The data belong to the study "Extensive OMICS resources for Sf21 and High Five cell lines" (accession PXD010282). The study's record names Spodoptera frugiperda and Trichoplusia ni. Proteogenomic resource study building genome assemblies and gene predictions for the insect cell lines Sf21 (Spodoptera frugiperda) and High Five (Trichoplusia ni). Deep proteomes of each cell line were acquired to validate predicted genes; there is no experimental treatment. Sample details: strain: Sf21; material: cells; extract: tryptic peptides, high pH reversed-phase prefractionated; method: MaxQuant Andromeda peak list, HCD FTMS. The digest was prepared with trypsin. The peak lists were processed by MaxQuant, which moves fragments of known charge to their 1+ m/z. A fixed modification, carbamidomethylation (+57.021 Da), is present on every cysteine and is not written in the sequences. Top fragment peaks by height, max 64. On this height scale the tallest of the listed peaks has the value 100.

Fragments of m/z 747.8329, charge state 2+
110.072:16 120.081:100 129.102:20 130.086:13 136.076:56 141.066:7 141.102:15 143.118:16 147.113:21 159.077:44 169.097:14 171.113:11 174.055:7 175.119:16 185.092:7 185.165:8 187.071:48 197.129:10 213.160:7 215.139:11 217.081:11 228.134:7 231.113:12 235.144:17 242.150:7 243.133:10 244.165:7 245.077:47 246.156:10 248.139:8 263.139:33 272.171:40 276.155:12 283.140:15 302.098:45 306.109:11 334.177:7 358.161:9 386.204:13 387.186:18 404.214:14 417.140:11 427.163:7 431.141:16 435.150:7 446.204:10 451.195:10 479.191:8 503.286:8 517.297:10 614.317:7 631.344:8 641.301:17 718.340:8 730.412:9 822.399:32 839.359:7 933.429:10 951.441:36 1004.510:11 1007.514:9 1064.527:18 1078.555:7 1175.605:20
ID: DADELESW(diox)IQEK
Probability: 90%
Chemical formula: C63H95N15O27; Theoretical neutral mass: 1493.6522 Da; Mass error: -0.6 ppm; Explained intensity: 37%; Bonds covered: 9 of 11; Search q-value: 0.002; Measured neutral mass: 1493.651 Da; Order taken from the database: D1-A2, S7-W8
Peak identities:
110.072 16 unassigned
120.081 100 unassigned
129.102 20 y1-H2O
130.086 13 y1-NH3
136.076 56 unassigned
141.066 7 unassigned
141.102 15 unassigned
143.118 16 unassigned
147.113 21 y1
159.077 44 a2
169.097 14 unassigned
171.113 11 unassigned
174.055 7 unassigned
175.119 16 unassigned
185.092 7 unassigned
185.165 8 unassigned
187.071 48 b2
197.129 10 unassigned
213.160 7 unassigned
215.139 11 unassigned
217.081 11 unassigned
228.134 7 unassigned
231.113 12 unassigned
235.144 17 unassigned
242.150 7 unassigned
243.133 10 unassigned
244.165 7 unassigned
245.077 47 unassigned
246.156 10 unassigned
248.139 8 unassigned
263.139 33 unassigned
272.171 40 unassigned
276.155 12 y2
283.140 15 unassigned
302.098 45 b3
306.109 11 unassigned
334.177 7 unassigned
358.161 9 internal DEL
386.204 13 y3-H2O
387.186 18 y3-NH3
404.214 14 y3
417.140 11 internal ESW(diox)-H2O
427.163 7 unassigned
431.141 16 b4
435.150 7 internal ESW(diox)
446.204 10 unassigned
451.195 10 unassigned
479.191 8 unassigned
503.286 8 unassigned
517.297 10 y4
614.317 7 unassigned
631.344 8 unassigned
641.301 17 unassigned
718.340 8 y5-NH3
730.412 9 unassigned
822.399 32 y6
839.359 7 unassigned
933.429 10 y7-H2O
951.441 36 y7
1004.510 11 unassigned
1007.514 9 unassigned
1064.527 18 y8
1078.555 7 unassigned
1175.605 20 unassigned